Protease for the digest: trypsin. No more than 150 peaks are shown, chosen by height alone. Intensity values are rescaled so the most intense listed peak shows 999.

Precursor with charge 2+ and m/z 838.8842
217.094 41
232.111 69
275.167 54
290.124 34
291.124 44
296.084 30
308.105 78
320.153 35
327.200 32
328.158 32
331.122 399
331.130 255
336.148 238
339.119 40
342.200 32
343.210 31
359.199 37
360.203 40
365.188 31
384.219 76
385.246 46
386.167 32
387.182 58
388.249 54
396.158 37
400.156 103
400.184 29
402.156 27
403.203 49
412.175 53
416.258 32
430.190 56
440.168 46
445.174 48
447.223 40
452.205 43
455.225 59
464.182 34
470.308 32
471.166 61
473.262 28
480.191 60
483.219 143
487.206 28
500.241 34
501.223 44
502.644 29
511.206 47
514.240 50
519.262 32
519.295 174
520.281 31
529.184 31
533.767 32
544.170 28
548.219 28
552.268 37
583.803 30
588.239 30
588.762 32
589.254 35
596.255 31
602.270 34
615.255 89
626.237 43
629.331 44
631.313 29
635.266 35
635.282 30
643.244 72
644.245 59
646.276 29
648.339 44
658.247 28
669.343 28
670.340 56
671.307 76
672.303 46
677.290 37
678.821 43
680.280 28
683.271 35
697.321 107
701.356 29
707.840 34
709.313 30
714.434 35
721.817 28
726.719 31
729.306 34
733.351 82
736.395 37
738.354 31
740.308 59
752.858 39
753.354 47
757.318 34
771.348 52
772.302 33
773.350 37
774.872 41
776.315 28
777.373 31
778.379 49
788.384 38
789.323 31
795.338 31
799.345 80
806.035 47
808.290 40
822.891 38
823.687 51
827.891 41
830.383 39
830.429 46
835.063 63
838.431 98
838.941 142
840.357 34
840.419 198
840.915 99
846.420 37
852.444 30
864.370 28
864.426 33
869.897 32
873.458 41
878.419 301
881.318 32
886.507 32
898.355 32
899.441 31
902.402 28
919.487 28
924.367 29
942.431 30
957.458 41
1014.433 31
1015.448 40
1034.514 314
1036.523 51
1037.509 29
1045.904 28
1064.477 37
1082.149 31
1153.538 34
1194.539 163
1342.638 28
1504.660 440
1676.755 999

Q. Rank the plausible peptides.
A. TAYFC[Carbamidomethyl]GVTEEMLQK
Posterior probability: 99%

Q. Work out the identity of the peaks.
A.
m/z 275.167: y2
m/z 336.148: b3
m/z 387.182: GVTE internal
m/z 388.249: y3
m/z 455.225: a4
m/z 471.166: YFC[Carbamidomethyl] internal
m/z 483.219: b4
m/z 519.295: y4
m/z 588.762: y10-H2O^2+
m/z 589.254: y10-NH3^2+
m/z 615.255: a5
m/z 631.313: y5-NH3
m/z 643.244: b5
m/z 644.245: b5 isotope
m/z 648.339: y5
m/z 671.307: y11^2+
m/z 752.858: y12^2+
m/z 753.354: y12^2+ isotope
m/z 771.348: a7
m/z 777.373: y6
m/z 799.345: b7
m/z 830.383: precursor-NH3^2+
m/z 878.419: y7
m/z 1034.514: y9
m/z 1194.539: y10
m/z 1504.660: y12
m/z 1676.755: precursor

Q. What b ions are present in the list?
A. b3, b4, b5 and b7.

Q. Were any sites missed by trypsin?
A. No site was missed.

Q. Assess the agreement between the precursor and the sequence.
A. Calculated m/z: 838.8866; error: -2.8 ppm.